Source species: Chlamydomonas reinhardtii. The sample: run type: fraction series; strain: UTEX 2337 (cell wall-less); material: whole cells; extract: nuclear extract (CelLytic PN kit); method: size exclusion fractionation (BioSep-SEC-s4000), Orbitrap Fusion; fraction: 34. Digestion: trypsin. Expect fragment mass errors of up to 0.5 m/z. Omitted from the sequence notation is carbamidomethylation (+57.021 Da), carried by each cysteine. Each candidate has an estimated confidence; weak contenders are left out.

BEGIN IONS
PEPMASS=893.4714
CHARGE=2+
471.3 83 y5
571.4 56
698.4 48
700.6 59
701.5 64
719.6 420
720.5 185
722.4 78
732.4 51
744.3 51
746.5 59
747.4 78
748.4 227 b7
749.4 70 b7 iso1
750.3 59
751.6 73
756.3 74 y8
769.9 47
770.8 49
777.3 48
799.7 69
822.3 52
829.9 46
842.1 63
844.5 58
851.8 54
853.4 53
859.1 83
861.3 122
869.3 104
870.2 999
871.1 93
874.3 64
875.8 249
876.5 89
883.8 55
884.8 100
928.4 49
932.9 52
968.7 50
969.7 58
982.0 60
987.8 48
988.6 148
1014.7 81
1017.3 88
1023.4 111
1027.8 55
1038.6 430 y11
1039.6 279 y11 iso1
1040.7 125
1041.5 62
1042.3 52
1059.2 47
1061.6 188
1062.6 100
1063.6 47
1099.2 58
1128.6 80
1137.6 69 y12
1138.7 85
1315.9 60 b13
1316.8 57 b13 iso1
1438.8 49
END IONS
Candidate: NKGDSFVPGQATLPGGLK
ID confidence: 0.90
Modified residues: none
Formula: C79H128N22O25
Calculated monoisotopic mass: 1784.9421 Da
Explained intensity: 20%
Source protein: RCC1-like domain-containing protein (CHLRE_12g498450v5, A8JGJ7)
Protein positions: 188-205
Protein's organism: Chlamydomonas reinhardtii